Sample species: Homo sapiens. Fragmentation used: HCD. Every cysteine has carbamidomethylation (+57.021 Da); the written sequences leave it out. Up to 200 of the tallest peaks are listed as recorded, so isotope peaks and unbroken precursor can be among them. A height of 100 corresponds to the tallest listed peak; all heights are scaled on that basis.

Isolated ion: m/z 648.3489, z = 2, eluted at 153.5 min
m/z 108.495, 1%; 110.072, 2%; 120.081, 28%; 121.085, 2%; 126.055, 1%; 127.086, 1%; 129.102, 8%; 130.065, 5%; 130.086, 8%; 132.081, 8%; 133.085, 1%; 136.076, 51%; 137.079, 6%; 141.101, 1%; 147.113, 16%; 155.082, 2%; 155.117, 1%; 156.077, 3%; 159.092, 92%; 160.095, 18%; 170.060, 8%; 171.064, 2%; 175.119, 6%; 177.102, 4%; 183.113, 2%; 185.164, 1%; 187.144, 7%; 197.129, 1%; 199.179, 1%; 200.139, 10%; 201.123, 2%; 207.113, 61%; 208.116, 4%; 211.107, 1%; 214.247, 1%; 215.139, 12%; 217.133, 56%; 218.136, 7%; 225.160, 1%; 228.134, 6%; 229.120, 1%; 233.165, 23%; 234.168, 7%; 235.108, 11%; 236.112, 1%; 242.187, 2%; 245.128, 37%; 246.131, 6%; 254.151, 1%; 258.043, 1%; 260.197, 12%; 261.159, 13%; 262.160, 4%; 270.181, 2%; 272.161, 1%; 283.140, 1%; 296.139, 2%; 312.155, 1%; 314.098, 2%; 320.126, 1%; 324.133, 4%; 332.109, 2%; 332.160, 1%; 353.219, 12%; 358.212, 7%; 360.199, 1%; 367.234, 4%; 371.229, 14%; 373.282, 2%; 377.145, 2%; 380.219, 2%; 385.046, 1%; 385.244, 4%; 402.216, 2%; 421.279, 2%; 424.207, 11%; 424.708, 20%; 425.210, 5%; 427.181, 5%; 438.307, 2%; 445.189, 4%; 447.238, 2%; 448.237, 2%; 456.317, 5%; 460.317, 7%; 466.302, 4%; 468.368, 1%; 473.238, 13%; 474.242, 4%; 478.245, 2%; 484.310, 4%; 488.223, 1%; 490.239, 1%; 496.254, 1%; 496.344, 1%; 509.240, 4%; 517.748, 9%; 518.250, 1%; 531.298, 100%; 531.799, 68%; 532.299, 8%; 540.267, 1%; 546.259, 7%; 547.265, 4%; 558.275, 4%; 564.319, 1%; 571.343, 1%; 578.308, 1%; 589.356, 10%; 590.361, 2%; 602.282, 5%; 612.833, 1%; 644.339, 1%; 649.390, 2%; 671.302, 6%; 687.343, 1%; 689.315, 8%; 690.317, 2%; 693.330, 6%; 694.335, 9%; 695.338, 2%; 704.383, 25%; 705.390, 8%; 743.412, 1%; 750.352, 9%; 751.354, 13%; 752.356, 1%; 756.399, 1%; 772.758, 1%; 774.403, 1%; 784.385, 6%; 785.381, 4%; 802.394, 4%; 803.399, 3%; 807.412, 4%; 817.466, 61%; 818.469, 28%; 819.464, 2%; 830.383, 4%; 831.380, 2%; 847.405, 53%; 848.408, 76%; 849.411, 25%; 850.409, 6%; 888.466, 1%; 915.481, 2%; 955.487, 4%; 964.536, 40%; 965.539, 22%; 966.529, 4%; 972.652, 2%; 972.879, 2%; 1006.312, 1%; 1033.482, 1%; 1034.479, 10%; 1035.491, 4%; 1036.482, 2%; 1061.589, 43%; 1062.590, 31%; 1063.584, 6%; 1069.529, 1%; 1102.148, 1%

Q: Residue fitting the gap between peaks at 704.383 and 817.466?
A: Gap 113.083: leucine or isoleucine (L/I), residue mass 113.084.

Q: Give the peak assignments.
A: y9(2+) at 531.298; y9(2+) 13C at 531.799; a2 at 207.113; y7 at 817.466; int(PF-CO) at 217.133; imm Y at 136.076; y9 at 1061.589; y8 at 964.536; int(PF) at 245.128; y9 13C at 1062.590; y7 13C at 818.469; imm F at 120.081; y6 at 704.383; y8 13C at 965.539; y1 at 147.113; int(PFLD) at 473.238; y2 at 260.197; b2 at 235.108; y5 at 589.356; y6 13C at 705.390; y1-NH3 at 130.086; int(PFLDES) at 689.315; y9(2+) 13C2 at 532.299; y1-H2O at 129.102; int(PFL) at 358.212; int(PF-CO) 13C at 218.136; y4 at 460.317; int(PF) 13C at 246.131; y9 13C2 at 1063.584; imm Y 13C at 137.079; int(PFLDE) at 602.282; a2 13C at 208.116; int(PFLD) 13C at 474.242; int(SI-H2O) at 183.113; int(PFLDES) 13C at 690.317; int(DES-H2O) at 314.098; y5 13C at 590.361; y2-H2O at 242.187; imm F 13C at 121.085; int(SI) at 201.123; y3 at 373.282; int(DES) at 332.109; b3 at 332.160; b2 13C at 236.112; y10(2+) at 612.833; int(LD) at 229.120; y5-H2O at 571.343

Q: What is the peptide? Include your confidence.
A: AYPFLDESIIK (secure)
Probably mixed in: FLWPGFGENAR (2+, m/z 647.32): y1 at 175.119; b2 at 261.159; y3 at 360.199; b3 at 447.238; y5 at 546.259; y6 at 693.330; y7 at 750.352; y8 at 847.405; y9 at 1033.482